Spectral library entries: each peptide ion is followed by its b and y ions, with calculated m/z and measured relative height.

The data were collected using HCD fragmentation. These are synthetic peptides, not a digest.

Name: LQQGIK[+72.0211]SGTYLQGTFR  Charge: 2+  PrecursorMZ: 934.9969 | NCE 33
1129.564 <100> [y10]
1329.680 <90> [y11]
242.150 <49> [b2]
1042.532 <48> [y9]
1499.785 <34> [y13]
175.119 <23> [y1]
480.257 <23> [y4]
608.315 <19> [y5]
1627.844 <18> [y14]
884.462 <16> [y7]
427.230 <16> [b4]
721.399 <12> [y6]
1442.764 <10> [y12]
985.510 <10> [y8]
370.208 <8> [b3]
322.187 <6> [y2]

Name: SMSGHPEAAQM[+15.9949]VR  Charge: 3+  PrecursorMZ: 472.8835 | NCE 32
599.785 <100> [y11²⁺]
917.451 <70> [y8]
459.229 <29> [y8²⁺]
219.080 <24> [b2]
175.119 <21> [y1]
691.356 <17> [y6]
549.281 <13> [y4]
527.759 <12> [y9²⁺]
665.306 <10> [y12²⁺]
620.318 <7> [y5]
820.398 <6> [y7]
274.187 <5> [y2]
556.269 <4> [y10²⁺]
421.223 <4> [y3]
306.112 <3> [b3]
500.192 <2> [b5]
797.325 <2> [b8]
410.703 <2> [y7²⁺]
211.115 <1> [y3²⁺]
868.362 <1> [b9]
726.288 <1> [b7]

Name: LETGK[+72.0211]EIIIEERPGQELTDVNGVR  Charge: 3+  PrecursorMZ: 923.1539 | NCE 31
274.187 <100> [y2]
730.362 <24> [b6]
963.008 <16> [y17²⁺]
906.466 <12> [y16²⁺]
1084.071 <11> [y19²⁺]
175.119 <9> [y1]
1263.164 <8> [y22²⁺]
1019.550 <7> [y18²⁺]
243.134 <6> [b2]
1212.640 <5> [y21²⁺]
401.203 <4> [b4]
849.924 <3> [y15²⁺]
544.320 <2> [y5]
344.182 <2> [b3]
1198.656 <2> [b10]
1297.171 <2> [b23²⁺]
1327.685 <2> [y23²⁺]
1327.699 <2> [b11]
785.403 <2> [y14²⁺]
601.319 <1> [b5]
956.530 <1> [b8]
819.441 <1> [b14²⁺]
720.881 <1> [y13²⁺]
1069.614 <1> [b9]
1004.534 <1> [b17²⁺]

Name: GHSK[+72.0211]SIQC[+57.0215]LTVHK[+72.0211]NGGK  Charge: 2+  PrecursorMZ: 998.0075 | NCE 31
712.374 <100> [y6]
375.199 <91> [y4]
195.088 <83> [b2]
811.442 <82> [y7]
282.120 <55> [b3]
482.236 <51> [b4]
682.352 <43> [b6]
710.854 <43> [b12²⁺]
575.315 <34> [y5]
912.490 <24> [y8]
204.134 <22> [y2]
970.441 <20> [b8]
810.410 <19> [b7]
261.156 <16> [y3]
1025.574 <15> [y9]
569.268 <5> [b5]

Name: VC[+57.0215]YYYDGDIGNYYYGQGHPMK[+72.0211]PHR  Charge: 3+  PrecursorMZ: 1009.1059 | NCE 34
837.440 <100> [y6]
409.231 <51> [y3]
175.119 <46> [y1]
1216.600 <25> [y10]
1031.520 <19> [y8]
974.499 <17> [y7]
1379.664 <17> [y11]
1542.727 <16> [y12]
1705.790 <12> [y13]

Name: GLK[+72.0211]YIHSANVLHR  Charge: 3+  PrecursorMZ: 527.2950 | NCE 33
796.442 <100> [y7]
705.386 <100> [y11²⁺]
467.254 <80> [y8²⁺]
933.501 <51> [y8]
175.119 <48> [y1]
605.328 <40> [y10²⁺]
371.229 <32> [b3]
425.262 <32> [y3]
709.410 <31> [y6]
312.178 <28> [y2]
638.373 <27> [y5]
171.113 <21> [b2]
523.796 <19> [y9²⁺]
1046.585 <14> [y9]
524.330 <9> [y4]
1056.547 <7> [b9]
534.292 <3> [b4]
1209.649 <3> [y10]
398.725 <3> [y7²⁺]
262.669 <3> [y4²⁺]
213.135 <3> [y3²⁺]
784.435 <2> [b6]
392.721 <2> [b6²⁺]
156.593 <2> [y2²⁺]

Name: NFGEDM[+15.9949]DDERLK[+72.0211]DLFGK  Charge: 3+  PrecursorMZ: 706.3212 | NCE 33
204.134 <100> [y2]
928.423 <96> [y15²⁺]
351.203 <64> [y3]
464.287 <54> [y4]
262.119 <52> [b2]
147.113 <50> [y1]
589.332 <48> [y9²⁺]
835.391 <28> [y13²⁺]
579.314 <28> [y5]
646.846 <26> [y10²⁺]
777.877 <23> [y12²⁺]
704.359 <19> [y11²⁺]
319.140 <14> [b3]
1177.658 <11> [y9]
899.912 <10> [y14²⁺]
892.514 <8> [y7]